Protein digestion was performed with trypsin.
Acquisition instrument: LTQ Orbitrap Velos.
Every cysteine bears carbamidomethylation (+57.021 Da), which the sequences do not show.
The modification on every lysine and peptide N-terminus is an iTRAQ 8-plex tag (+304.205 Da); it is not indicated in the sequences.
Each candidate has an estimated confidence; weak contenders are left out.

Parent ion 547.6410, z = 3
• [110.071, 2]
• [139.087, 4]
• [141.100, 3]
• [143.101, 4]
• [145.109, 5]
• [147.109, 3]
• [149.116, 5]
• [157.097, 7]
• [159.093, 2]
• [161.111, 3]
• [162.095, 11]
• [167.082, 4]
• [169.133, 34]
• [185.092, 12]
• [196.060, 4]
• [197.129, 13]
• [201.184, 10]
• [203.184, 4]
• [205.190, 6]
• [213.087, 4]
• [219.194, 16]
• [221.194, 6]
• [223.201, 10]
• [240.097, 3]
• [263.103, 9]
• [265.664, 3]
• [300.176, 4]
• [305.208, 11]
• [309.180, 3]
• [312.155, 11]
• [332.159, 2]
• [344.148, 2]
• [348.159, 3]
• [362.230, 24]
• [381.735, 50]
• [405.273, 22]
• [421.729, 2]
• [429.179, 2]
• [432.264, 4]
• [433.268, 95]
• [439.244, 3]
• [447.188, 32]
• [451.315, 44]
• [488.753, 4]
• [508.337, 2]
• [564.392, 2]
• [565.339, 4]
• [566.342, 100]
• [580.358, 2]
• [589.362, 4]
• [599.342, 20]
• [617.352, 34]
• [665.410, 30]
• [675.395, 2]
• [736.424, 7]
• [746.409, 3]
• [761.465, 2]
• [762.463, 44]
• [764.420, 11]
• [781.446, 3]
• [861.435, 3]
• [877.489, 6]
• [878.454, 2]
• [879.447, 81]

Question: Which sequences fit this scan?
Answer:
  GAPSFDPVDK [very high]

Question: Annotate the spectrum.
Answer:
451.315 → y_1
566.342 → y_2
665.410 → y_3
762.463 → y_4
381.735 → y_4++
877.489 → y_5
439.244 → y_5++
362.230 → b_1
433.268 → b_2
617.352 → b_4
764.420 → b_5
879.447 → b_6
599.342 → b_4-H2O
746.409 → b_5-H2O
861.435 → b_6-H2O
405.273 → a_2
589.362 → a_4
736.424 → a_5
157.097 → int. PS-CO
167.082 → int. PS-H2O
169.133 → int. PV-CO
185.092 → int. PS
197.129 → int. PV
213.087 → int. DP
263.103 → int. FD
312.155 → int. DPV
332.159 → int. PSF
447.188 → int. PSFD

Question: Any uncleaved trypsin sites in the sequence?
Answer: No, none.

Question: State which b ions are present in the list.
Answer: b1, b2, b4, b5 and b6.